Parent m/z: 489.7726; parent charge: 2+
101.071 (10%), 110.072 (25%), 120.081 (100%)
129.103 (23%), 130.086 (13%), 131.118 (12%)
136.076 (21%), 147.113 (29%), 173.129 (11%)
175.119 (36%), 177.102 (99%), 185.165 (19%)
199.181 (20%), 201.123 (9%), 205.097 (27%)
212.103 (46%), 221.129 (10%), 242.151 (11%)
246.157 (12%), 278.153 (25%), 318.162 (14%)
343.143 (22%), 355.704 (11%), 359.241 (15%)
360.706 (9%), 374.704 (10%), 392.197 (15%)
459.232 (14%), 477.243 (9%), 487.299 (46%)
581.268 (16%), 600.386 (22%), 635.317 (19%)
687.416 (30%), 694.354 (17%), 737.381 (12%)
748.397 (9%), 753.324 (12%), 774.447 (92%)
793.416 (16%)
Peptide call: GFSSIQLAR, very high
Modified residues: none
Calculated monoisotopic mass: 977.5294 Da
Error: +1.2 ppm
Matched intensity: 54%
Cleavages seen: 7 of 8
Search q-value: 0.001
Observed mass: 977.531 Da
Stretches of unproven order: G1-F2
Matched peaks: 120.081 imm F, 177.102 a(2), 774.447 y(7), 487.299 y(4), 175.119 y(1), 687.416 y(6), 205.097 b(2), 600.386 y(5), 359.241 y(3), 246.157 y(2), 173.129 SI-CO internal, 242.151 IQ internal, 101.071 imm Q, 201.123 SI internal

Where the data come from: Conditions of this sample: organism: Gallus gallus; fraction: high-pH fraction 7. Digestion protease: trypsin. Instrument used: Q Exactive. Fragmentation used: HCD.